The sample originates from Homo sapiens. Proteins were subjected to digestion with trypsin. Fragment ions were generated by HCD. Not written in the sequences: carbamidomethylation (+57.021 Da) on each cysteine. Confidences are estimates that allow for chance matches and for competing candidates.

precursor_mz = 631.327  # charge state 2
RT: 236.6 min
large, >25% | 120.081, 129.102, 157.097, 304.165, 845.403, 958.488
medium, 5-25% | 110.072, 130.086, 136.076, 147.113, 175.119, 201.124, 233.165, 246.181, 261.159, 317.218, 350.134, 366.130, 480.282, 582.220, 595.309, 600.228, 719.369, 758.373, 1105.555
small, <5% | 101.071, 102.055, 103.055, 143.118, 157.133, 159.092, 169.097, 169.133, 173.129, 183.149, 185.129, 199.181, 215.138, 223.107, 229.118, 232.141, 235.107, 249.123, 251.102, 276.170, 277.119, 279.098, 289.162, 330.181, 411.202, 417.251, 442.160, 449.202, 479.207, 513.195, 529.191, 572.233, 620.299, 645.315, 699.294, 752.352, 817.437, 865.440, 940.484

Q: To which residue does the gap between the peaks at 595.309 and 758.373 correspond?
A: The gap comes to 163.064. The residue that fits is tyrosine (Y), residue mass 163.063.

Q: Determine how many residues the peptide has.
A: Residues: 10.

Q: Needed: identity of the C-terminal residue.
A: That is lysine (K).

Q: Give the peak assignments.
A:
120.081  immonium F
129.102  a1
130.086  y1-NH3
136.076  immonium Y
147.113  y1
157.097  b1
173.129  internal LS-CO
201.124  internal LS
223.107  internal SY-CO
233.165  internal FL-CO
235.107  internal YA
246.181  y2
251.102  internal SY
261.159  internal FL
276.170  a2
279.098  internal YD
304.165  b2
317.218  y3
350.134  internal DYA
366.130  internal SYD
417.251  b3
442.160  internal YDY
449.202  internal DYAV
480.282  y4
513.195  internal YDYA
529.191  internal SYDY
595.309  y5
758.373  y6
845.403  y7
940.484  y8-H2O
958.488  y8
1105.555  y9

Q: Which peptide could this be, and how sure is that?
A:
* (+43.01)-LFLSYDYAVK | 0.99

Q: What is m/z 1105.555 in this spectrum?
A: m/z 1105.555 represents y9, namely the last 9 residues (FLSYDYAVK), charge 1+.

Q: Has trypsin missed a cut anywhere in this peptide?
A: None were missed.